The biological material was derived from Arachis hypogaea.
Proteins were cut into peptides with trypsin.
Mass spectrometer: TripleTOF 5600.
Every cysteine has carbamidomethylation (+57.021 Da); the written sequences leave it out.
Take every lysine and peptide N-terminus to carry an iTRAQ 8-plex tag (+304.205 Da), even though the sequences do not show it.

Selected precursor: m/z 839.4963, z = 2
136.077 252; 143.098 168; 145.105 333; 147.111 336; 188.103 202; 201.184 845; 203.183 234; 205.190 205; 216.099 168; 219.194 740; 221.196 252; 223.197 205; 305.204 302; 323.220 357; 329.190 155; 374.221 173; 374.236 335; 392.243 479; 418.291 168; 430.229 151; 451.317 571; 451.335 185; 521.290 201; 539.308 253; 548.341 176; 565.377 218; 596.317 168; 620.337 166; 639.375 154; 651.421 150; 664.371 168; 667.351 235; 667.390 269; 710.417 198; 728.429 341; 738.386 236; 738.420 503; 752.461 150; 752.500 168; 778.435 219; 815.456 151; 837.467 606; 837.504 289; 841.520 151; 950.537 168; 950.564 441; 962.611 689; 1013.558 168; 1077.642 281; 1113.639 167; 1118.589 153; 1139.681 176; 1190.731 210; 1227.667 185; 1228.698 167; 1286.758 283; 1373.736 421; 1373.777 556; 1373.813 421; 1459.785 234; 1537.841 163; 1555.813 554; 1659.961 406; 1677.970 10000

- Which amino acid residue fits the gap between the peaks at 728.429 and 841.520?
  They sit 113.091 apart, and that matches leucine or isoleucine (L/I) (residue mass 113.084).

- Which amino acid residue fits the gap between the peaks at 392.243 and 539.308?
  The gap amounts to 147.065; the matching residue is phenylalanine (F) at residue mass 147.068.

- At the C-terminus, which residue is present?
  Lysine [K].

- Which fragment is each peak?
  y1 +K at 451.317, y3 +YN at 728.429, y4 +I at 841.520, y8 at 1139.681, y9 +F at 1286.758, b1 +S at 392.243, b2 +F at 539.308, b5 +GAA at 738.420, b6 +V at 837.467, b7 +I at 950.564, b8 +Y at 1113.639, b9 +N at 1227.667, y2-NH3 at 548.341, y3-H2O at 710.417, Y immonium at 136.077

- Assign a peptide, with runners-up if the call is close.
  SFGAAVIYNK
Certainty: 0.99

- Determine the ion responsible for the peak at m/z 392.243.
  At m/z 392.243: b1, corresponding to the first residue (S), charge 1+.